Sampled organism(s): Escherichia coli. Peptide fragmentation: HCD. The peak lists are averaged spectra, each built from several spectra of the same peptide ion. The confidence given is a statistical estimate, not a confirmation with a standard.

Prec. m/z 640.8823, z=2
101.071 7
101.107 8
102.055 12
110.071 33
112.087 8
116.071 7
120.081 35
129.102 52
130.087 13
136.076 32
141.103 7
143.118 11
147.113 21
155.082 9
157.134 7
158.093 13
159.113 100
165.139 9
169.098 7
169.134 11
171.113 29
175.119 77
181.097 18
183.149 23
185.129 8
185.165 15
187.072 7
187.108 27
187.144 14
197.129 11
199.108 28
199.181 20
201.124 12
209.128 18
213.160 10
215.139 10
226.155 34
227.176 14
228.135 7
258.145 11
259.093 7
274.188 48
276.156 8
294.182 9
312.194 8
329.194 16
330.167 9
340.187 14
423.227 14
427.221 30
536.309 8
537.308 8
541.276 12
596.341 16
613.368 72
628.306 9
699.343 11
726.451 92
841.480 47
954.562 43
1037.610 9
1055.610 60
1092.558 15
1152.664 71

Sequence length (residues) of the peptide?
11 amino acid residues.

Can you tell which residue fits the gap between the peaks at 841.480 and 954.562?
The step is 113.082; leucine or isoleucine (L/I) has residue mass 113.084 and matches it.

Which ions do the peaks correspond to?
175.119 = y1 | 274.188 = y2 | 613.368 = y5 | 726.451 = y6 | 841.480 = y7 | 954.562 = y8 | 1055.610 = y9 | 1152.664 = y10 | 226.155 = b2 | 158.093 = y1-NH3 | 596.341 = y5-NH3 | 209.128 = b2-NH3 | 537.308 = b5-H2O | 101.107 = a1 | 171.113 = internal-PT-CO | 181.097 = internal-PT-H2O | 187.144 = internal-TL-CO | 197.129 = internal-TL-H2O | 199.108 = internal-PT | 215.139 = internal-TL | 294.182 = internal-PTL-H2O | 312.194 = internal-PTL | 330.167 = internal-TLD | 340.187 = internal-PLE | 427.221 = internal-PTLD | 102.055 = E immonium | 112.087 = R-NH3 immonium

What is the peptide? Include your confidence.
KPTLDLPLEVR [confident]

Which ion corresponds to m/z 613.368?
At m/z 613.368: y5, corresponding to the last 5 residues (PLEVR), charge 1+.

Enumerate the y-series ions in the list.
y1, y2, y5, y6, y7, y8, y9 and y10.